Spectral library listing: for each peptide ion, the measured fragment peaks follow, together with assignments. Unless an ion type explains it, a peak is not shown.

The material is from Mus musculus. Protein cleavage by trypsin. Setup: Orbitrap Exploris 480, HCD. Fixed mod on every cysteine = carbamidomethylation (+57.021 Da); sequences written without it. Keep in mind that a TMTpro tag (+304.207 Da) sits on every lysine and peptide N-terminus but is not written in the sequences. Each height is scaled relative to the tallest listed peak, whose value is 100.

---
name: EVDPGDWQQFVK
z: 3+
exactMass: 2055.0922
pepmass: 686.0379
ms2:
  101.071: 13  # imm(Q)
  120.081: 11  # imm(F)
  159.092: 87  # imm(W)
  257.124: 5  # int. QQ
  270.108: 22  # int. DPG
  274.118: 4  # int. DW-CO
  302.113: 3  # int. DW
  305.214: 6  # cleaved tag
  315.145: 7  # int. WQ
  434.257: 19  # b1
  451.320: 62  # y1
  456.187: 3  # int. PGDW
  505.330: 3  # a2
  533.325: 15  # b2
  550.388: 44  # y2
  584.246: 5  # int. PGDWQ
  647.348: 3  # y8-H2O(2+)
  648.352: 100  # b3
  697.456: 27  # y3
  802.426: 8  # b5
  808.488: 8  # y4-NH3
  825.515: 9  # y4
  917.453: 76  # b6
  936.547: 3  # y5-NH3
  1103.533: 8  # b7
  1231.590: 3  # b8
Conf.: 99%

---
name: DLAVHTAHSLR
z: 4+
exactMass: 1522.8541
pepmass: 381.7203
ms2:
  110.071: 100  # imm(H)
  158.092: 4  # y1-NH3
  173.128: 4  # int. SL-CO
  175.119: 16  # y1
  201.123: 3  # int. SL
  209.103: 3  # int. AH
  209.140: 3  # int. VH-CO
  237.135: 9  # int. VH
  239.114: 9  # int. HT
  256.650: 7  # y4(2+)
  274.484: 3  # y7(3+)
  288.203: 5  # y2
  305.214: 6  # cleaved tag
  308.171: 2  # int. AVH
  310.151: 4  # int. HTA
  342.693: 3  # y6(2+)
  375.235: 17  # y3
  402.217: 16  # y7-H2O(2+)
  411.222: 10  # y7(2+)
  420.241: 57  # b1
  462.267: 3  # b6-H2O(2+)
  505.331: 6  # a2
  512.294: 9  # y4
  533.325: 25  # b2
  576.367: 3  # a3
  583.331: 18  # y5
  604.363: 19  # b3
  666.368: 4  # y6-H2O
  684.379: 30  # y6
  703.431: 6  # b4
  821.437: 5  # y7
Conf.: 99%

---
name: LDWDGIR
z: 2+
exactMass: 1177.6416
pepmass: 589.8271
ms2:
  143.118: 11  # int. GI-CO
  158.092: 16  # y1-NH3
  171.113: 7  # int. GI
  175.119: 59  # y1
  288.203: 7  # y2
  305.214: 17  # cleaved tag
  328.198: 7  # y3-NH3
  345.224: 100  # y3
  390.303: 7  # a1
  418.298: 15  # b1
  533.325: 23  # b2
  646.330: 48  # y5
  834.431: 15  # b4
  891.453: 14  # b5
Conf.: 98%

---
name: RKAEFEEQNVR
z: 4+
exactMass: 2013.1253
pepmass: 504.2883
ms2:
  101.071: 17  # imm(Q)
  102.055: 26  # imm(E)
  112.087: 16  # imm(R-NH3)
  120.081: 34  # imm(F)
  158.092: 23  # y1-NH3
  175.119: 100  # y1
  305.214: 33  # cleaved tag
  438.799: 20  # b2-NH3(2+)
  474.318: 14  # b3-NH3(2+)
  516.288: 27  # y4
  538.839: 21  # b4-NH3(2+)
  645.332: 29  # y5
  774.374: 19  # y6
  921.443: 24  # y7
  1121.522: 17  # y9
Conf.: 99%